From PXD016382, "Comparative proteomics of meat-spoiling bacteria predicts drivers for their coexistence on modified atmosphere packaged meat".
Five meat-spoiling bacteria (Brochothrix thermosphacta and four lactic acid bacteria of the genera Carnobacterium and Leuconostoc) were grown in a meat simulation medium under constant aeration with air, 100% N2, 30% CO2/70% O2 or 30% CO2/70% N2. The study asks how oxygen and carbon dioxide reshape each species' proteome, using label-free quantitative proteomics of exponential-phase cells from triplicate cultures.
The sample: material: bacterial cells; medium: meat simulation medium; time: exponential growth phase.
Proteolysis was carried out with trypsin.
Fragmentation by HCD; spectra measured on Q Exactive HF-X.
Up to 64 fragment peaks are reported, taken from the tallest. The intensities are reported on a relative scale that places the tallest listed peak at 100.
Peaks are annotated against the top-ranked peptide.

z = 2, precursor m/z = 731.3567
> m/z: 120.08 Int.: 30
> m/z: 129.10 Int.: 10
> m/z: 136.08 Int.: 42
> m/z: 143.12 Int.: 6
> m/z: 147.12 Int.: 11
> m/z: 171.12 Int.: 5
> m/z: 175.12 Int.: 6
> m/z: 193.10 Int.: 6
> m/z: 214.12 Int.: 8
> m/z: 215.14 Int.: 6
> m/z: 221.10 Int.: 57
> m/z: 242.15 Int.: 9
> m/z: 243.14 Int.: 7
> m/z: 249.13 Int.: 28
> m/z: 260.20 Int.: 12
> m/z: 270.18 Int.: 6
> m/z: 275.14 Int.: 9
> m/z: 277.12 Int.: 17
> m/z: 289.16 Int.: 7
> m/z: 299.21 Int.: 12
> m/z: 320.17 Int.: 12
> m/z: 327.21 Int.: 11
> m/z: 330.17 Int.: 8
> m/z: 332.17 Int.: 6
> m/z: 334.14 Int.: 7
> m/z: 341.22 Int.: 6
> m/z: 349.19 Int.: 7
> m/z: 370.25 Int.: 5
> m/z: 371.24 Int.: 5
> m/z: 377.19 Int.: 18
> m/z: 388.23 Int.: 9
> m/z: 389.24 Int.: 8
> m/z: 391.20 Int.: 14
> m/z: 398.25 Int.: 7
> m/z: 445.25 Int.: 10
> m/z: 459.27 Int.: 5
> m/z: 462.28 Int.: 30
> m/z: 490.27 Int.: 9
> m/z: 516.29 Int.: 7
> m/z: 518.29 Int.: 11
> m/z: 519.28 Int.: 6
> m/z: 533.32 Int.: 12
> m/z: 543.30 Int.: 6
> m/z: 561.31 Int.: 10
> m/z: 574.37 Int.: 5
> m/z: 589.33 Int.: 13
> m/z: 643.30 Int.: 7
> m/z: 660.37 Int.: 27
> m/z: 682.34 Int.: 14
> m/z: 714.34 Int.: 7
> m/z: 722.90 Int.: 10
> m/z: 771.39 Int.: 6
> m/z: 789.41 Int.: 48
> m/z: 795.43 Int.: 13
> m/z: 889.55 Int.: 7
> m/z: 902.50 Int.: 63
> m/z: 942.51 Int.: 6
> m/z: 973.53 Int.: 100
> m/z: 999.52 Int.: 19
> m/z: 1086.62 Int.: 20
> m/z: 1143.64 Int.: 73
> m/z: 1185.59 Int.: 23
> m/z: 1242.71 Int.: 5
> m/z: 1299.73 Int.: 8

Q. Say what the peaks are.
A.
175.12: y(1)
519.28: y(4)
682.34: y(5)
795.43: y(6)
942.51: y(7)
999.52: y(8)
1185.59: y(10)
277.12: b(2)
334.14: b(3)
249.13: a(2)
391.20: int LYN
120.08: imm F
136.08: imm Y

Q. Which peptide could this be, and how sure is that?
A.
1. FEGEGFLYNMVR (secure)
Likely interfering peptide: YGVGLAIEAAEELK [z=2] - y(1) 147.12, b(2) 221.10, y(2) 260.20, b(3) 320.17, b(4) 377.19, y(3) 389.24, b(5) 490.27, y(4) 518.29, b(6) 561.31, y(5) 589.33, y(6) 660.37, y(7) 789.41, y(8) 902.50, y(9) 973.53, y(10) 1086.62, y(11) 1143.64, y(12) 1242.71, y(13) 1299.73